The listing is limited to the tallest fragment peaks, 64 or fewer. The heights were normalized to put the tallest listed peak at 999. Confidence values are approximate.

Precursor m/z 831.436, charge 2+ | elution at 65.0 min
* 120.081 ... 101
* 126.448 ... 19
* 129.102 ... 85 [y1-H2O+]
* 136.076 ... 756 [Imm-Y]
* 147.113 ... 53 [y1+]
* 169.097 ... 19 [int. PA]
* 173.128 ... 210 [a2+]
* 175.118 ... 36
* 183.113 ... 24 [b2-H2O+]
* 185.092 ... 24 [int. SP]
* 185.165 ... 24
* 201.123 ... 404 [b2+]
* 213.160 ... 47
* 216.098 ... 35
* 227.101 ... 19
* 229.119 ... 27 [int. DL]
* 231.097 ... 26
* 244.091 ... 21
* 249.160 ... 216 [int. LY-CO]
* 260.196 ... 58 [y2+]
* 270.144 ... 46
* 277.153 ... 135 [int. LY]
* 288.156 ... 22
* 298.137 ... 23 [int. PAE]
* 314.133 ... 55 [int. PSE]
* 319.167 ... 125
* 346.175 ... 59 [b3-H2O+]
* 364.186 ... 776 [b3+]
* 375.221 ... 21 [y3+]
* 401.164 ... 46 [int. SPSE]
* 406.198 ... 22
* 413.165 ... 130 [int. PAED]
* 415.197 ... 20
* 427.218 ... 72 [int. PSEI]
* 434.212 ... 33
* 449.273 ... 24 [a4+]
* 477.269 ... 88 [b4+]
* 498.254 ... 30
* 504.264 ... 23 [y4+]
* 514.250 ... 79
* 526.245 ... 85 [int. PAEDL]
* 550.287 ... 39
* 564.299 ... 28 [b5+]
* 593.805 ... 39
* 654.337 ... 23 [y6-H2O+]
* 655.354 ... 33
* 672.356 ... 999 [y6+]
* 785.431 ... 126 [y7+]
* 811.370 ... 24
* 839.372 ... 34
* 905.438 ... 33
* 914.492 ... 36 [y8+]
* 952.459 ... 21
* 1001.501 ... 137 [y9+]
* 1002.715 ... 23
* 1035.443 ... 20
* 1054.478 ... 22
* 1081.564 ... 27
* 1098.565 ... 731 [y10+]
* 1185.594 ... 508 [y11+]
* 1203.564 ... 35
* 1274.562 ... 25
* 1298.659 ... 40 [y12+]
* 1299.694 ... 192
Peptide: SLYISPSEIPAEDLK (confidence 99%)
Mods: none | Molecular formula: C75H120N16O26 | Monoisotopic mass: 1660.8560 Da | Cleavages seen: 12 of 14 | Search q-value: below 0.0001 | Organism: Sordaria macrospora | Precursor neutral mass: 1660.857 Da | Termini: one end was not made by the enzyme | Order taken from the database: S1-L2, P10-A11

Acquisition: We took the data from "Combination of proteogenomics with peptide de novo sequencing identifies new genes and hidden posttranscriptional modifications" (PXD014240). Origin (species): Sordaria macrospora. Conditions of this sample: strain: R19027 (wild type); genotype: wild type; genome: PRJNA391581; material: mycelium; time: 7 days; medium: BMM liquid medium; method: trypsin digestion, pH 8. Digestion enzyme: trypsin.